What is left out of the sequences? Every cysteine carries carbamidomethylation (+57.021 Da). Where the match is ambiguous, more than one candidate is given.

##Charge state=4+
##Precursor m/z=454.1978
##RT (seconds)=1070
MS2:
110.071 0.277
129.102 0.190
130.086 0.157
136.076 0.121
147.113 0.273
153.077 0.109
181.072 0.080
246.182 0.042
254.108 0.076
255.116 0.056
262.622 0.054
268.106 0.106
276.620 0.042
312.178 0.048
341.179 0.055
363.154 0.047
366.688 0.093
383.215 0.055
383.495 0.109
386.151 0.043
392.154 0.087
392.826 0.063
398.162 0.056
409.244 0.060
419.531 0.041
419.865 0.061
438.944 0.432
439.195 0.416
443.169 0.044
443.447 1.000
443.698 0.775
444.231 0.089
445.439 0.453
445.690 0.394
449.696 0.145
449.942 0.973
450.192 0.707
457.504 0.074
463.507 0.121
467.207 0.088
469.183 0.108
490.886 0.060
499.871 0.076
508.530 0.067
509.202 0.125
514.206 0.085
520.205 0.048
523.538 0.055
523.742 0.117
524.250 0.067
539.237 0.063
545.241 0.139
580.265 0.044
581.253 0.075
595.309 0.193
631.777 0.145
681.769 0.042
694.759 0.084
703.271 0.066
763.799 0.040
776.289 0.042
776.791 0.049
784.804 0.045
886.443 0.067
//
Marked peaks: [(449.942, "parent-17^4"), (450.192, "parent-17^4+i"), (110.071, "H immonium"), (147.113, "y1"), (595.309, "y5"), (129.102, "y1-18"), (130.086, "y1-17"), (449.696, "parent-18^4"), (631.777, "y11^2"), (545.241, "y14^3"), (136.076, "Y immonium"), (523.742, "y9^2"), (153.077, "a1"), (469.183, "b12^3"), (366.688, "y6^2"), (467.207, "y12^3"), (181.072, "b1"), (581.253, "y10^2"), (886.443, "y8"), (703.271, "b12^2"), (409.244, "y3"), (490.886, "y13^3"), (523.538, "b13^3"), (784.804, "b13^2"), (246.182, "y2"), (276.620, "b4^2")]
Putative peptide: [+43.0058]-HYAHTDCPGHADYVK (0.90)
Error: -0.9 ppm
Explained intensity: 44%
Bonds covered: 12 of 14
Observed mass: 1812.762 Da
Residues the ladder does not order: P8-G9, A11-D12

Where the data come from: The origin of the sample is Homo sapiens. Experimental condition: clinical group: histologically normal; time: adult; material: heart; extract: basic reversed-phase peptide fractionation; method: basic reversed-phase fractionation, LTQ Orbitrap Velos; fraction: 08. Protein digestion was performed with trypsin. The method of fragmentation was HCD.